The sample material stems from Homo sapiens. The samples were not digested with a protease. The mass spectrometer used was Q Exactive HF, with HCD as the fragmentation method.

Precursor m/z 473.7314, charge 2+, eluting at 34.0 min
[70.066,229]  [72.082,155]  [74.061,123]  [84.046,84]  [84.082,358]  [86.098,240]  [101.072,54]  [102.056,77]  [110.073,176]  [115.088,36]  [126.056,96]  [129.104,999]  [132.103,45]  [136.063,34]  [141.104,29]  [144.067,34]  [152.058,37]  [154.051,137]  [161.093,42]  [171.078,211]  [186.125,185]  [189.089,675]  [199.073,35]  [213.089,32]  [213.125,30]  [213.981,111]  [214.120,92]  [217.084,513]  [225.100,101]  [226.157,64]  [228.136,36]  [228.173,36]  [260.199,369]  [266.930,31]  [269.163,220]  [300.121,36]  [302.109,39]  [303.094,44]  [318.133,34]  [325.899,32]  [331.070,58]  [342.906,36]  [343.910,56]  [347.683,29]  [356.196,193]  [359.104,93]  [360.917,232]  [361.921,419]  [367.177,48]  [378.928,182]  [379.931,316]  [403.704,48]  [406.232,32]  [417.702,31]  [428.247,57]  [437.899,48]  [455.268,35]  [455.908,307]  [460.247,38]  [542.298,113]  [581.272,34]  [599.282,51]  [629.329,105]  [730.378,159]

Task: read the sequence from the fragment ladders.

The precursor's neutral mass is 945.448 Da, given m/z 473.7314 and charge 2+.

y series, C-terminal residue first, counted from water plus a proton (19.018):
y1 132.103: +113.085 = L/I
y2 269.163: +137.060 = H
y3 356.196: +87.033 = S
y4 455.268: +99.072 = V
y5 542.298: +87.030 = S
y6 629.329: +87.031 = S
y7 730.378: +101.049 = T
The gap from the last y ion to the whole peptide (MH+) is 216.08, which corresponds to possibly C + L/I, or D + T, or E + S (order not shown)

b series, read from the N-terminus, starting from a proton (1.007):
b2 217.084: +216.077 = possibly C + L/I, or D + T, or E + S (order not shown)
b3 318.133: +101.049 = T

Together the steps give [gap 216.077]TSSVSHL, with each open stretch written as its mass. I and L are not distinguished.

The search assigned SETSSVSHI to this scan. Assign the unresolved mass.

216.077: SE, 216.075 by calculation
Whole peptide: calculated 945.440 Da, measured 945.448.

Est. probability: 99%
Fragment matches: 72.082 immonium V, 74.061 immonium T, 84.046 immonium E-H2O, 86.098 immonium L/I, 102.056 immonium E, 110.073 immonium H, 132.103 y1, 189.089 a2, 199.073 b2-H2O, 217.084 b2, 228.136 y4^2+, 269.163 y2, 300.121 b3-H2O, 318.133 b3, 356.196 y3, 455.268 y4, 542.298 y5, 629.329 y6, 730.378 y7